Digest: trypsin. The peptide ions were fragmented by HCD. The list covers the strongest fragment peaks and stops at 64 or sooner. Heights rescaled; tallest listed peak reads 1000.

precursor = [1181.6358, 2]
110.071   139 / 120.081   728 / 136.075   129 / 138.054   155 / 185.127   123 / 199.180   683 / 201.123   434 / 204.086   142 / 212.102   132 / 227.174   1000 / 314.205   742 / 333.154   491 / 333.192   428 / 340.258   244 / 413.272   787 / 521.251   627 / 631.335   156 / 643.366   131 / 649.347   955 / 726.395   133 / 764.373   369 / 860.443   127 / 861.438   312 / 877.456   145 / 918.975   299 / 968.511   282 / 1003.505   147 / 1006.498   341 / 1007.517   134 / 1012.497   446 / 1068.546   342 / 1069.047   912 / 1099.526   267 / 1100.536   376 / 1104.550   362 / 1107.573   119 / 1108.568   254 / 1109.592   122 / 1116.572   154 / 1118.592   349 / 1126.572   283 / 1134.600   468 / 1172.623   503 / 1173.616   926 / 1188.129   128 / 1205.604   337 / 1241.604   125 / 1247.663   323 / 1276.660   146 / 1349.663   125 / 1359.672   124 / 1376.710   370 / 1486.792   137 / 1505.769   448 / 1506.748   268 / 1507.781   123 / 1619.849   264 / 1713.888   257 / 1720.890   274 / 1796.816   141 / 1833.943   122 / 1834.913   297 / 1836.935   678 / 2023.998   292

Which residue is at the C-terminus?
It is lysine (K).

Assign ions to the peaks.
333.192: y2 +WK | 521.251: y4 +GM | 649.347: y5 +K | 764.373: y6 +D | 877.456: y7 +I | 1006.498: y8 +E | 1134.600: y9 +K | 1247.663: y10 +L | 1376.710: y11 +E | 1505.769: y12 +E | 860.443: y14++ +TL | 1834.913: y15 +D | 1068.546: y18++ +LST | 227.174: b2 +LI | 340.258: b3 +L | 643.366: b6 +STD | 1713.888: b15 | 1108.568: b19++ | 1116.572: y9-H2O | 1359.672: y11-NH3 | 1003.505: y17-NH3++ | 726.395: b7-H2O | 968.511: b9-H2O | 199.180: a2 | 1172.623: p-H2O++ | 201.123: internal LS | 314.205: internal ILS

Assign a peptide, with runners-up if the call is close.
LILSTDTLEELKEIDKGMWK
Posterior probability: 0.90
Alternatives: none in contention

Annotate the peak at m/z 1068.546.
That peak, m/z 1068.546, is y18++: the last 18 residues (LSTDTLEELKEIDKGMWK), charge 2+.

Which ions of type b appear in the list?
b2, b3, b6, b15 and b19.

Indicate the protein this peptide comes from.
Ubiquinol-cytochrome c reductase complex assembly factor 2 (UQCC2, Q9BRT2), residues 90 to 109.